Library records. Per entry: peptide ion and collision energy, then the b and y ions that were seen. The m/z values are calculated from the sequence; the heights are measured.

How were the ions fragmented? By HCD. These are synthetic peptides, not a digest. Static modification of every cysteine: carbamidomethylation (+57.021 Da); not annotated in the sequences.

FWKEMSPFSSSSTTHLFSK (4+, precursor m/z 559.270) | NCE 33
[147.11,61] <y1>;[234.14,27] <y2>;[334.15,17] <b2>;[381.21,18] <y3>
[453.71,17] <b7^2>;[460.75,12] <y8^2>;[475.91,39] <y13^3>;[494.30,20] <y4>
[504.26,25] <y9^2>;[547.78,31] <y10^2>;[591.29,100] <b4>;[591.29,100] <y11^2>
[631.36,20] <y5>;[664.83,27] <y12^2>;[713.35,31] <y13^2>;[732.40,41] <y6>
[809.37,29] <b6>;[833.45,27] <y7>;[920.48,30] <y8>;[1007.52,20] <y9>
[1181.58,12] <y11>

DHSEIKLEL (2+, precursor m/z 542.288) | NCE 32
[132.10,9] <y1>;[253.09,100] <b2>;[261.14,6] <y2>;[340.13,11] <b3>
[355.68,1] <b6^2>;[374.23,2] <y3>;[412.22,7] <b7^2>;[469.17,31] <b4>
[476.74,20] <b8^2>;[484.77,11] <y8^2>;[502.32,14] <y4>;[582.25,36] <b5>
[615.41,6] <y5>;[710.35,10] <b6>;[744.45,4] <y6>;[823.43,10] <b7>
[831.48,16] <y7>;[952.47,4] <b8>

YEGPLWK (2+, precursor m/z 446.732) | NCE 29
[147.11,12] <y1>;[272.17,1] <y4^2>;[293.11,27] <b2>;[300.68,1] <y5^2>
[333.19,49] <y2>;[350.13,4] <b3>;[446.28,5] <y3>;[543.33,11] <y4>
[560.27,1] <b5>;[600.35,100] <y5>;[729.39,41] <y6>

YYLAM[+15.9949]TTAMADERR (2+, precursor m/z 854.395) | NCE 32
[175.12,54] <y1>;[327.13,100] <b2>;[331.22,35] <y2>;[440.22,51] <b3>
[460.26,59] <y3>;[511.26,20] <b4>;[575.29,18] <y4>;[599.27,11] <y10^2>
[634.79,12] <y11^2>;[691.33,17] <y12^2>;[949.45,11] <y8>